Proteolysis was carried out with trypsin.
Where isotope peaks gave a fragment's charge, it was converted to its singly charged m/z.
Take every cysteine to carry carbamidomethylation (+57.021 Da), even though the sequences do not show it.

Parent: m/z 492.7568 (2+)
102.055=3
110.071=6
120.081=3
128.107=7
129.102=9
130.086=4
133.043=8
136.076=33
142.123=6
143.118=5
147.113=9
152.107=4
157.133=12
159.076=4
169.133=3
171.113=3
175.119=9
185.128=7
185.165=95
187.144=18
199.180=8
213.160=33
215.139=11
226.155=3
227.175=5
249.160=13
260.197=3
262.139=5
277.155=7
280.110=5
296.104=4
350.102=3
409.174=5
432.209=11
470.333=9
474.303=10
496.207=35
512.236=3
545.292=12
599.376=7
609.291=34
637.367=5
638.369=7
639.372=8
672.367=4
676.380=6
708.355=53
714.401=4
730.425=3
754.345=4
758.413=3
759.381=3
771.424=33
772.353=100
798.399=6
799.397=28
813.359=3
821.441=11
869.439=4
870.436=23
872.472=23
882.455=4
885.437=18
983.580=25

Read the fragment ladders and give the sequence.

Precursor at m/z 492.7568 and 2+, hence neutral mass 983.499 Da.

y series from the C-terminal end, starting value H2O + H+ (19.018):
y1 147.113: +128.095 = K
y2 262.139: +115.026 = D
y3 409.174: +147.035 = M(+15.99)
y4 496.207: +87.033 = S
y5 609.291: +113.084 = L/I
y6 772.353: +163.062 = Y
y7 885.437: +113.084 = L/I
From the last y ion to the intact peptide (MH+): 99.07 = V

The matching peptide is VLYLSM[+15.9949]DK; 983.500 Da is its calculated mass. Note that the steps do not separate L from I.

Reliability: 0.99
Marked peaks:
147.113 → y1
262.139 → y2
409.174 → y3
496.207 → y4
609.291 → y5
772.353 → y6
885.437 → y7
213.160 → b2
129.102 → y1-H2O
130.086 → y1-NH3
432.209 → y4-CH4SO
545.292 → y5-CH4SO
708.355 → y6-CH4SO
754.345 → y6-H2O
821.441 → y7-CH4SO
185.165 → a2
249.160 → int. LY-CO
277.155 → int. LY
350.102 → int. SM[+15.9949]D
136.076 → imm(Y)